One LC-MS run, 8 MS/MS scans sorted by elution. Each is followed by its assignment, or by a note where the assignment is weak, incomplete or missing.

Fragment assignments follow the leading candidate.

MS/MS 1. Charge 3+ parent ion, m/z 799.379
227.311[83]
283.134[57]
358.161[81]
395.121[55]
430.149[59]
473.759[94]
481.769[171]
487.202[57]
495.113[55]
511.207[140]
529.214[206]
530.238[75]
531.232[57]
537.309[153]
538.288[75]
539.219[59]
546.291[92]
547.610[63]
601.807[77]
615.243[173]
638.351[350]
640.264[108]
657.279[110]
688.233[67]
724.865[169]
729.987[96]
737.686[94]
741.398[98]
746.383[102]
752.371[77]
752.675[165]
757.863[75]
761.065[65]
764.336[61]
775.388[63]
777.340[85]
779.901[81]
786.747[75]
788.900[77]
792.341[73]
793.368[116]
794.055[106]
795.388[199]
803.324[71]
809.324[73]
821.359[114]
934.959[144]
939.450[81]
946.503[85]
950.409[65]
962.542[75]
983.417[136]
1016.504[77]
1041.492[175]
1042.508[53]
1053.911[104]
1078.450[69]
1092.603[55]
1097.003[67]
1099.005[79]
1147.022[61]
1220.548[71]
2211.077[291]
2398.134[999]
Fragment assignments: 430.149 is b4, 481.769 is y9^2, 487.202 is EVEE internal, 511.207 is b5-18, 529.214 is b5, 537.309 is y5, 546.291 is y10^2, 601.807 is y11-18^2, 638.351 is y6, 640.264 is b6-17, 657.279 is b6, 724.865 is y13^2, 737.686 is y19^3, 779.901 is y14-18^2, 788.900 is y14^2, 793.368 is p-18^3, 803.324 is b7-17, 962.542 is y9, 1041.492 is y18^2, 1097.003 is y19-18^2, 2211.077 is y19
Proposed peptide: ANEDVQYQEVEEPQVTPGHVK [secure]
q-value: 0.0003

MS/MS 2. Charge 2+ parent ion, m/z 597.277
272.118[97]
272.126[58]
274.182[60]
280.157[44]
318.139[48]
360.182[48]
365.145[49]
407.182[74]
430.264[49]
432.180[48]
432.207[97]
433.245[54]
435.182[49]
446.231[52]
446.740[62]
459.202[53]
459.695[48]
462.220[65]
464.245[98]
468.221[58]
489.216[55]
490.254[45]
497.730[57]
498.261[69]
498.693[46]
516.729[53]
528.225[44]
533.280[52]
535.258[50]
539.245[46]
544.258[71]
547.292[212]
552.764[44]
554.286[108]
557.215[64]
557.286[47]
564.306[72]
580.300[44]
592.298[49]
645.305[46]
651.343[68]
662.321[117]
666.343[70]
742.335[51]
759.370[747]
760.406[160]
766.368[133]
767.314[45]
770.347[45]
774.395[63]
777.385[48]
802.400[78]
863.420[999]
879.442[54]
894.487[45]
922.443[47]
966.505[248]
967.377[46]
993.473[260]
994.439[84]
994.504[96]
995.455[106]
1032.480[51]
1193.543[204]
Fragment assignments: 272.126 is b3, 274.182 is y2, 435.182 is b4, 547.292 is y4, 552.764 is y9-18^2, 645.305 is y5-17, 662.321 is y5, 742.335 is y6-17, 759.370 is y6, 922.443 is y7, 993.473 is y8, 1193.543 is p
Proposed peptide: AEAYPDWSVR [secure]
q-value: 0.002

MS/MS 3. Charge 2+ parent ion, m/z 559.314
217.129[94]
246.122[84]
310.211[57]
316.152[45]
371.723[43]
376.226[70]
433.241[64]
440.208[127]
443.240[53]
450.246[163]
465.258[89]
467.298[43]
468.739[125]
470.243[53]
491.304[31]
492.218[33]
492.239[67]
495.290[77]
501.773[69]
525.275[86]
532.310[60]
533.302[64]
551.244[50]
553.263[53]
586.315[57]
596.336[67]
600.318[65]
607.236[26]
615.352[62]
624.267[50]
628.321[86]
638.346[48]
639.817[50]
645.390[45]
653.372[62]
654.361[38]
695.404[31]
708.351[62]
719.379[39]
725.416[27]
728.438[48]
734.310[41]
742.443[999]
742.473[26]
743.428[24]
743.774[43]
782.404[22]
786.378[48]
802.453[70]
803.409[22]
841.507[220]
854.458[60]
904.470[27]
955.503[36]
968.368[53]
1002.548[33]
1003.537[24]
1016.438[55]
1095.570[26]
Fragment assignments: 246.122 is a2, 310.211 is VPI internal, 371.723 is y7^2, 376.226 is y3, 433.241 is y4, 470.243 is b4, 495.290 is PIVGQ internal, 532.310 is y5, 596.336 is PIVGQT internal, 645.390 is y6, 725.416 is y7-17, 742.443 is y7, 841.507 is y8
Proposed peptide: IC[+57.0215]VPIVGQTK selected as M+3 [secure]
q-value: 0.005

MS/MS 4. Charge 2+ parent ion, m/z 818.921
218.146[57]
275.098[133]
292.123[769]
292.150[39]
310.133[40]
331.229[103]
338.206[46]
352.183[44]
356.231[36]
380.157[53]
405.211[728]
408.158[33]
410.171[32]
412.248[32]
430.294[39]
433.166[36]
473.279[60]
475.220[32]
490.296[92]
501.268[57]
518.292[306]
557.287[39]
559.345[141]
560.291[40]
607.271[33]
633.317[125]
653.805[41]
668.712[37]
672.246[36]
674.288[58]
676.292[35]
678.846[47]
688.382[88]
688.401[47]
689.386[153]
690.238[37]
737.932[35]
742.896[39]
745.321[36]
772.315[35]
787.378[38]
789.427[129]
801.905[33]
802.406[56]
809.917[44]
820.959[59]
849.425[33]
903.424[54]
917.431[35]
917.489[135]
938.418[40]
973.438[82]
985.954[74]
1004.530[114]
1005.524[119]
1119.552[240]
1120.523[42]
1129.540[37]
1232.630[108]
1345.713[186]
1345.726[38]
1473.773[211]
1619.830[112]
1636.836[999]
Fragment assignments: 218.146 is y2, 275.098 is b2-17, 292.123 is b2, 331.229 is y3, 405.211 is b3, 430.294 is y4, 490.296 is a4, 501.268 is b4-17, 518.292 is b4, 560.291 is y10^2, 633.317 is b5, 809.917 is p-18^2, 917.489 is y8, 1004.530 is y9, 1005.524 is y9 isotope, 1119.552 is y10, 1232.630 is y11, 1345.726 is y12, 1473.773 is y13, 1636.836 is p
Proposed peptide: YQLIDSE[+14.0157]TENVLAK [uncertain] or YQLIDSETE[+14.0157]NVLAK [uncertain]

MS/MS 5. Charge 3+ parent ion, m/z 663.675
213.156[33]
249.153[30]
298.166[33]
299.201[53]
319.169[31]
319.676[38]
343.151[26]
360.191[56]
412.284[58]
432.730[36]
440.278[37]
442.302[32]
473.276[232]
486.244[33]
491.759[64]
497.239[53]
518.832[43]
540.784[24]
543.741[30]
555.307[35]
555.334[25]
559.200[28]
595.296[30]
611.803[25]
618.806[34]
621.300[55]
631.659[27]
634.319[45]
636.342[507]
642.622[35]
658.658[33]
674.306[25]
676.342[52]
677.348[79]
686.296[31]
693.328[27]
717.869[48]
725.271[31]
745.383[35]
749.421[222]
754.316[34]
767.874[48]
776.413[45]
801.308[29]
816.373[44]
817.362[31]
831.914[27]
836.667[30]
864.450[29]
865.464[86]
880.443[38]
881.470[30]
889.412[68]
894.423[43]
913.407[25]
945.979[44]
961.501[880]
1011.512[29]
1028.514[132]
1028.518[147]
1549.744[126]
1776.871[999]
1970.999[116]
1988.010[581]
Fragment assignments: none
Proposed peptide: no peptide assigned

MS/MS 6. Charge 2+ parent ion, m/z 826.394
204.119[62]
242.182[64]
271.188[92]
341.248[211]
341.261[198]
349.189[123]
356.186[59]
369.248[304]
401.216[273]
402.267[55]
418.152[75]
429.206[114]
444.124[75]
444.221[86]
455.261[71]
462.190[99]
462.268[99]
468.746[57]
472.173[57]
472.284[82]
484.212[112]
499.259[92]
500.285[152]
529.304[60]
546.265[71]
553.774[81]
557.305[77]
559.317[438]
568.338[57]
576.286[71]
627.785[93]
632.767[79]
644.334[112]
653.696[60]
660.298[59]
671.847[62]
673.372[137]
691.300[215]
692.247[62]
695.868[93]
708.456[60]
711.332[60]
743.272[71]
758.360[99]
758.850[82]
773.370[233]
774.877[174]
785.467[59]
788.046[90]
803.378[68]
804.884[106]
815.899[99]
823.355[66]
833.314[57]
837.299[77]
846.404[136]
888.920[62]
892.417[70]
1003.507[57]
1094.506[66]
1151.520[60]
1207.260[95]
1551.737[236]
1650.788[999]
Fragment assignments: 242.182 is a3, 369.248 is b4, 500.285 is b5, 557.305 is b6, 644.334 is b7, 673.372 is y6-17, 846.404 is b9, 1094.506 is y10, 1151.520 is y11, 1551.737 is y15
Proposed peptide: VGIVMGSDSDLPVM[+15.9949]SK selected as M+1 [outside chance]

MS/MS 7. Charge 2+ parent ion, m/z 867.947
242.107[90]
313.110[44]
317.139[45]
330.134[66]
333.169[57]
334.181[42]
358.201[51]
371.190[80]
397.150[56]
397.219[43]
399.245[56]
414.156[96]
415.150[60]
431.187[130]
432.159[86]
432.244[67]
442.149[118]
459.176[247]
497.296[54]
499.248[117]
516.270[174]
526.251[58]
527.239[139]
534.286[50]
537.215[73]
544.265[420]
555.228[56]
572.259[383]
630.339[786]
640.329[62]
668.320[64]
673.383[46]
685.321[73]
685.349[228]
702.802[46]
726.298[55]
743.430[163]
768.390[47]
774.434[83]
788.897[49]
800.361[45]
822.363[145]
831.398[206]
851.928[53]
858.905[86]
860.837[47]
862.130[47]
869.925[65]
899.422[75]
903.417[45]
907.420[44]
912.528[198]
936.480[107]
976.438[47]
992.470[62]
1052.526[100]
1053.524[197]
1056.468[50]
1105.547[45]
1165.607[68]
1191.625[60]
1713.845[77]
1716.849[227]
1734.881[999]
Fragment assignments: 317.139 is b4, 414.156 is b5-17, 431.187 is b5, 432.244 is y4, 516.270 is y5-17, 527.239 is b6-17, 544.265 is b6, 630.339 is y6, 743.430 is y7, 822.363 is b8, 992.470 is b10, 1105.547 is b11, 1191.625 is y11, 1734.881 is p
Proposed peptide: GTTGNIYDGLIPTVDAK [probable]
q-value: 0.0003

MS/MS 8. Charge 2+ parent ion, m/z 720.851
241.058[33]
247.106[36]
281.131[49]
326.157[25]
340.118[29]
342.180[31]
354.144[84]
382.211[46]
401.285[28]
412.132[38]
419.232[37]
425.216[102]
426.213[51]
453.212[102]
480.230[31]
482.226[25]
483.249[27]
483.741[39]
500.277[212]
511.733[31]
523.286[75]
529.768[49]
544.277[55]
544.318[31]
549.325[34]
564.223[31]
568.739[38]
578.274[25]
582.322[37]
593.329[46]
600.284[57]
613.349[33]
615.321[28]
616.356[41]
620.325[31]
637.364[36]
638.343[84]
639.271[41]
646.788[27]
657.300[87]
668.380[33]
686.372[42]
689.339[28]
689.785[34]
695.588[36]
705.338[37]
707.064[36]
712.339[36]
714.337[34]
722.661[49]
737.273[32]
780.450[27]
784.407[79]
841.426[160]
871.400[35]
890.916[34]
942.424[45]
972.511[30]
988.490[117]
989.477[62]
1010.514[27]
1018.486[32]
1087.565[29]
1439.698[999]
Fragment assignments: 241.058 is b2, 326.157 is a3, 354.144 is b3, 425.216 is a4, 453.212 is b4, 483.249 is y5-17, 500.277 is y5, 544.277 is y10^2, 600.284 is b5, 657.300 is b6, 712.339 is p-17^2, 784.407 is y7, 841.426 is y8, 988.490 is y9, 1087.565 is y10
Proposed peptide: C[+39.9949]PIVFGFHPGAQK [uncertain]

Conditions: The protein sample was treated with trypsin for digestion.